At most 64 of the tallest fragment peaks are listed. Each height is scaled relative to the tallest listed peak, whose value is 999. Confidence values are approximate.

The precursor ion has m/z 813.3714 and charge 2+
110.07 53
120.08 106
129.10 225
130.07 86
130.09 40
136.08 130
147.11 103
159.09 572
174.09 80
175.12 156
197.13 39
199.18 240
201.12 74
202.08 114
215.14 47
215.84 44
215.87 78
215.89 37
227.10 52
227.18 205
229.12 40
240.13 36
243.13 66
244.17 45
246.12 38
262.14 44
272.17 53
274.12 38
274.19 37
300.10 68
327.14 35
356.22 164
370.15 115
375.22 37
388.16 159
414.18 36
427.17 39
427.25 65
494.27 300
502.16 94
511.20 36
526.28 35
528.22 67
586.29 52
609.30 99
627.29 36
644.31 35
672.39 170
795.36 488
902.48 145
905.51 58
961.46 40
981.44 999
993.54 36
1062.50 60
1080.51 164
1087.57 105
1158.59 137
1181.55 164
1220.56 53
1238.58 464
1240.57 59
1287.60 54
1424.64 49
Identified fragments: 136.08 (Y immonium) | 159.09 (W immonium) | 174.09 (a2) | 175.12 (y1) | 201.12 (internal-TV) | 202.08 (b2) | 246.12 (internal-SW-CO) | 274.12 (internal-SW) | 274.19 (y2) | 370.15 (b3-H2O) | 388.16 (b3) | 427.17 (b4-H2O) | 494.27 (y4) | 528.22 (b5-H2O) | 609.30 (y5) | 627.29 (b6-H2O) | 795.36 (y7) | 981.44 (y8) | 1062.50 (y9-H2O) | 1080.51 (y9) | 1181.55 (y10) | 1220.56 (y11-H2O) | 1238.58 (y11) | 1424.64 (y12)
Top hit: NSWGTVWGEDGYVR 0.99
Chemical formula: C73H100N20O23 | Monoisotopic mass: 1624.7270 Da | Precursor error: +0.8 ppm | Matched intensity: 59% | Bonds covered: 10 of 13 | Protein: Oryzain alpha chain (LOC100831807, I1J2L7) | Location: 311-324 | Observed mass: 1624.728 Da

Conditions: The sample originates from Brachypodium distachyon. The study looks for proteins that interact with the Brachypodium distachyon Regulator of Stress and Flowering protein (BdRFS) in healthy leaf tissue. An N-terminally His-SUMO-tagged BdRFS, truncated by its first 45 residues to make it soluble, was used as bait for co-immunoprecipitation, and the eluted proteins were identified by LC-MS/MS. Experimental condition: material: leaf; health: healthy; extract: co-immunoprecipitation eluate, in-gel trypsin digest. The protease used was trypsin. These spectra were measured on Q Exactive HF. Multiply charged fragments may be listed at their singly charged m/z, since the data were charge-deconvoluted.